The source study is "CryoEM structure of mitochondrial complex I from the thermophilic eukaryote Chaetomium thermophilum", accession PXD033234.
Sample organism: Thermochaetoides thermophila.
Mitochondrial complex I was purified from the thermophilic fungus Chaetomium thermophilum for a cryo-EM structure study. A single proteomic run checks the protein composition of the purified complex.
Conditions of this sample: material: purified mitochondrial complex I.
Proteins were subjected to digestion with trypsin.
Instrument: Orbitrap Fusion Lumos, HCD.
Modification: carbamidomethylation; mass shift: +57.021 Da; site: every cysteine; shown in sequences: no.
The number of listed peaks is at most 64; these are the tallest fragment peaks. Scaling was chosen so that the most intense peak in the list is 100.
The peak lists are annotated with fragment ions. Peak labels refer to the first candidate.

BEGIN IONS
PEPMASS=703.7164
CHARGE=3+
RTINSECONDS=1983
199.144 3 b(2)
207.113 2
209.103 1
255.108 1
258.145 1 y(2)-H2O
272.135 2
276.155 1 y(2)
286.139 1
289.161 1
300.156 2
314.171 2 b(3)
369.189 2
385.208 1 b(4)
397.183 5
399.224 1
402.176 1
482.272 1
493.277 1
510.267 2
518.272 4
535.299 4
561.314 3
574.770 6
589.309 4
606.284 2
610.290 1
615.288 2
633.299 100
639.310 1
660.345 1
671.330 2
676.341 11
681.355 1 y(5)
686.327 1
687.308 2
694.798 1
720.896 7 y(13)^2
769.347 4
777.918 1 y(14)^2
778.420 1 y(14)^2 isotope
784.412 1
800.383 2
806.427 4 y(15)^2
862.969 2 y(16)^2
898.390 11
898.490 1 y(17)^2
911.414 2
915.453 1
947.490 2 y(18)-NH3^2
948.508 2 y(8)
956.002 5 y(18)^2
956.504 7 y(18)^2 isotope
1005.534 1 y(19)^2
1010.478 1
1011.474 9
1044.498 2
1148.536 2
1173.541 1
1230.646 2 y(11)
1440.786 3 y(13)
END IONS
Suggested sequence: VVDALGNPID(-h2o)GKGPINYKEK 85%
Share of listed intensity explained: 20%
Bonds covered: 11 of 19
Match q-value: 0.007
Protein match: ATP synthase subunit alpha (CTHT_0073120, G0SHR7)
Taxon: Chaetomium thermophilum
Precursor neutral mass: 2108.127 Da